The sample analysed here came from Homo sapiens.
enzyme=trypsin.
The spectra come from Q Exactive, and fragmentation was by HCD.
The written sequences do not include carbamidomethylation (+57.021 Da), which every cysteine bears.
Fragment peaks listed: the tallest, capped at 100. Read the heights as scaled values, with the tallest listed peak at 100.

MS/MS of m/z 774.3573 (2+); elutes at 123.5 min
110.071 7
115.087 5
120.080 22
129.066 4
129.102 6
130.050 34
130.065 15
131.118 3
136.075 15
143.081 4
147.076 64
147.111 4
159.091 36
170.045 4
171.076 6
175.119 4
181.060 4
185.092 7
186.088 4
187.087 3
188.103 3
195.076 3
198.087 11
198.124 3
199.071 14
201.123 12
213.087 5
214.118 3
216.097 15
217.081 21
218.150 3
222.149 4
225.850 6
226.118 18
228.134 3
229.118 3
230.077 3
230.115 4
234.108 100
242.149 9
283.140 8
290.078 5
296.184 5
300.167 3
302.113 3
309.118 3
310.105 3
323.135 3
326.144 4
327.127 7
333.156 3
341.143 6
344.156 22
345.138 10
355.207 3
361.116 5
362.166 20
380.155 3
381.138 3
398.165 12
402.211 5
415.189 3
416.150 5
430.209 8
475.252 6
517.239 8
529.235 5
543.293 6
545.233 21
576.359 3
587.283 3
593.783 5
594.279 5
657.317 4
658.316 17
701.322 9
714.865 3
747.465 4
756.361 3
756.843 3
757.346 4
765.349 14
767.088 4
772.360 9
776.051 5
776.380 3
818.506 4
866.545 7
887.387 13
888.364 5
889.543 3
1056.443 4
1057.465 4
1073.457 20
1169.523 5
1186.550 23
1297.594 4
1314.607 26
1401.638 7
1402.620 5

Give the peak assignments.
immonium F (120.080), y1-H2O (129.066), y1-NH3 (130.050), y1 (147.076), immonium W (159.091), a2 (185.092), internal QG (186.088), b2-H2O (195.076), internal PQ-CO (198.124), b2 (213.087), y2-H2O (216.097), y2-NH3 (217.081), internal PQ (226.118), internal IN (228.134), internal ND (230.077), y2 (234.108), internal LQ (242.149), internal PQG (283.140), internal DW (302.113), b3-H2O (323.135), internal QGF (333.156), b3 (341.143), y3-H2O (344.156), y3-NH3 (345.138), y3 (362.166), b4-H2O (380.155), b4-NH3 (381.138), b4 (398.165), internal PQGF (430.209), y4 (475.252), a5 (517.239), internal INDW (529.235), internal PQGFI (543.293), b5 (545.233), b6 (658.316), parent-H2O(2+) (765.349), b7 (772.360), b8 (887.387), b9-NH3 (1056.443), b9 (1073.457), b10-NH3 (1169.523), b10 (1186.550), b11 (1314.607), b12 (1401.638)

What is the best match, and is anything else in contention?
DPQGFINDWLQSQ
Confidence: confident

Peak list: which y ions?
y1, y2, y3 and y4.

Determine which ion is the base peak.
m/z 234.108 corresponds to y2, i.e. the last 2 residues (SQ), charge 1+.

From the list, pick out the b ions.
b2, b3, b4, b5, b6, b7, b8, b9, b10, b11 and b12.

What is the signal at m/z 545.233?
The ion b5 gives the peak at m/z 545.233; it corresponds to the first 5 residues (DPQGF), charge 1+.